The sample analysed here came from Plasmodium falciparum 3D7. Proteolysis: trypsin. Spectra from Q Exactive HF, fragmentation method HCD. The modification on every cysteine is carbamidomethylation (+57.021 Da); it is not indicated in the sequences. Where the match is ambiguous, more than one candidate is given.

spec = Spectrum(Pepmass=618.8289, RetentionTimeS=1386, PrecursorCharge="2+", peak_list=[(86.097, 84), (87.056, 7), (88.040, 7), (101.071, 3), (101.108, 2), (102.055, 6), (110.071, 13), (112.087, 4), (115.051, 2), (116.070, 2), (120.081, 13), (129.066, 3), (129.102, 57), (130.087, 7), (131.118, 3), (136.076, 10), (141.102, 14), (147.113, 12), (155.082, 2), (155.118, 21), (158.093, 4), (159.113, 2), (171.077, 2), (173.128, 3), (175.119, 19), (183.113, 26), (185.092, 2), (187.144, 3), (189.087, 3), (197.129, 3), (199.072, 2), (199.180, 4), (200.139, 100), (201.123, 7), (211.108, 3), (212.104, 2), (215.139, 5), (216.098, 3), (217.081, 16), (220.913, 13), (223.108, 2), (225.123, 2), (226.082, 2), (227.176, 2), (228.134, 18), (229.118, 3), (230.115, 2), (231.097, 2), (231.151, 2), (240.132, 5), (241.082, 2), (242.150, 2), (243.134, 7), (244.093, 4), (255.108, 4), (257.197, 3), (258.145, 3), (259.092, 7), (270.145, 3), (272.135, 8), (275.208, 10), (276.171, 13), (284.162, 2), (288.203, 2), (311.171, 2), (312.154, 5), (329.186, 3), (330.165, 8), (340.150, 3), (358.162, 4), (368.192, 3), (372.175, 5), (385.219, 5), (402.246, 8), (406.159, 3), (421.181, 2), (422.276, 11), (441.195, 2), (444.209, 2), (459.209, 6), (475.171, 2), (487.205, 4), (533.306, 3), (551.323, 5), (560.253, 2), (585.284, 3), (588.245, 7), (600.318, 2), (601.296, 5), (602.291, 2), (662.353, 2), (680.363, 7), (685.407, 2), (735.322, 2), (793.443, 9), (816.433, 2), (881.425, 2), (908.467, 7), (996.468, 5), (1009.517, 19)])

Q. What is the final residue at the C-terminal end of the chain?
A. K = lysine.

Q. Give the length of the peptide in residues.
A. Number of residues: 10.

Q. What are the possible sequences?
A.
#1 NITDIEEFKK [99%]

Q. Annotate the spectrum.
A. 86.097 -> Imm-L/I, 87.056 -> a_1, 88.040 -> Imm-D, 101.108 -> Imm-K, 102.055 -> Imm-E, 120.081 -> Imm-F, 129.102 -> y_1-H2O, 130.087 -> y_1-NH3, 147.113 -> y_1, 187.144 -> int(IT-CO), 189.087 -> int(TD-CO), 197.129 -> int(IT-H2O), 199.072 -> int(TD-H2O), 200.139 -> a_2, 201.123 -> int(DI-CO), 211.108 -> b_2-NH3, 215.139 -> int(IT), 217.081 -> int(TD), 225.123 -> int(IE-H2O), 228.134 -> b_2, 229.118 -> int(DI), 231.097 -> int(EE-CO), 241.082 -> int(EE-H2O), 243.134 -> int(IE), 257.197 -> y_2-H2O, 259.092 -> int(EE), 275.208 -> y_2, 276.171 -> int(FK), 311.171 -> b_3-H2O, 312.154 -> b_3-NH3, 329.186 -> b_3, 330.165 -> int(ITD), 340.150 -> int(DIE-H2O), 358.162 -> int(DIE), 372.175 -> int(IEE), 406.159 -> int(EEF), 422.276 -> y_3, 444.209 -> b_4, 459.209 -> int(TDIE), 487.205 -> int(DIEE), 533.306 -> y_4-H2O, 551.323 -> y_4, 662.353 -> y_5-H2O, 680.363 -> y_5, 793.443 -> y_6, 908.467 -> y_7, 1009.517 -> y_8

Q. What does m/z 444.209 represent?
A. You are looking at b_4 at m/z 444.209, which corresponds to the first 4 residues (NITD), charge 1+.

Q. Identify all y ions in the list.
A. y1, y2, y3, y4, y5, y6, y7 and y8.

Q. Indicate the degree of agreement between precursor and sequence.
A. The calculated value is m/z 618.8272, and the resulting error is +2.8 ppm.